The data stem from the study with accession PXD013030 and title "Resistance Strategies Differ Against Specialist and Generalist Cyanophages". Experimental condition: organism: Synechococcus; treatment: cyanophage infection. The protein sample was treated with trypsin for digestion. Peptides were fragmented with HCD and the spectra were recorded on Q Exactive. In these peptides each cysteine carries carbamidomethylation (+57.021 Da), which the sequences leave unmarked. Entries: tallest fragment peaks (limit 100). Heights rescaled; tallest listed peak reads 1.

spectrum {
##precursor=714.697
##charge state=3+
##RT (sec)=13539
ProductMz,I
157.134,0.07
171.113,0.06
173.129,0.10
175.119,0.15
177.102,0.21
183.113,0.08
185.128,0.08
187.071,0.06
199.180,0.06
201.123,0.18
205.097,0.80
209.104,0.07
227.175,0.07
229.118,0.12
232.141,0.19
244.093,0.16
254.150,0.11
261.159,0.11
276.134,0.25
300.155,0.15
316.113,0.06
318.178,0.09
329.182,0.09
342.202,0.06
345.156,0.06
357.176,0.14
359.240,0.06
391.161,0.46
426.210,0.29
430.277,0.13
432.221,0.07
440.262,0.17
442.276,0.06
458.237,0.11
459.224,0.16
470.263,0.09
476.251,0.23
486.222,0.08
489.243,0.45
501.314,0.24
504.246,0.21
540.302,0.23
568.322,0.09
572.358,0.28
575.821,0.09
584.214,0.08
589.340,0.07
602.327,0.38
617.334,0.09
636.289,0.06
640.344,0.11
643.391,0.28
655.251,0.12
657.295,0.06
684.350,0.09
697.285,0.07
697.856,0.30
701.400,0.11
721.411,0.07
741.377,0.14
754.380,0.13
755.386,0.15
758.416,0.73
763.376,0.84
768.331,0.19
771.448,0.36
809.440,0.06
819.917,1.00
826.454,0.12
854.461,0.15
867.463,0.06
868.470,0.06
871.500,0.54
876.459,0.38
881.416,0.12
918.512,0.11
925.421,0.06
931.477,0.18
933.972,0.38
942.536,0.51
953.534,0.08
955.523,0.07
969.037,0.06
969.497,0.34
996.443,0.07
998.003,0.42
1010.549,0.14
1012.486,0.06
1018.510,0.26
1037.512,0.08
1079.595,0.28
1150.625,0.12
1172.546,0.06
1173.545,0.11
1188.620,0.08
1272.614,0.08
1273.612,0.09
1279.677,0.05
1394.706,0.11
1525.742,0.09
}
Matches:
1) FGADLLMDEAHALGVLGAEGR, almost certain
Mods: none | Chemical formula: C93H148N26O30S | Calculated mass: 2141.0575 Da | Intensity explained: 64% | Backbone bonds with an ion: 19 of 20 | Measured neutral mass: 2141.069 Da
Peak assignments:
819.917 y16^2+
763.376 y15^2+
205.097 b2
758.416 y8
871.500 y9
942.536 y10
391.161 b4
489.243 y5
998.003 y20^2+
876.459 y17^2+
933.972 y18^2+
602.327 y6
969.497 y19^2+
697.856 y14^2+
1079.595 y11
276.134 b3
540.302 y11^2+
476.251 a5
177.102 a2
504.246 b5
232.141 y2
201.123 int DL-28
244.093 int GAD
300.155 int ADL
175.119 y1
357.176 int GADL
1150.625 y12
229.118 int DL
640.344 y13^2+
701.400 y7
1394.706 y14
575.821 y12^2+
617.334 b6
1525.742 y15
209.104 int AH
432.221 y4
227.175 int LL
867.463 y17-18^2+
316.113 int DEA
187.071 int AD
342.202 int DLL
199.180 int LL-28
636.289 b12^2+
171.113 int LG
1279.677 y13
Further peaks fit a co-eluting peptide: LAQEEGLLVGISCGAAAAAAIR, charge 3, m/z 714.39; its peaks: b2 185.128, y3 359.240, y4 430.277, y5 501.314, y7 643.391, b7 741.377, y9 771.448, b8 854.461, y10 931.477, b9 953.534, b10 1010.549, y11 1018.510, y13 1188.620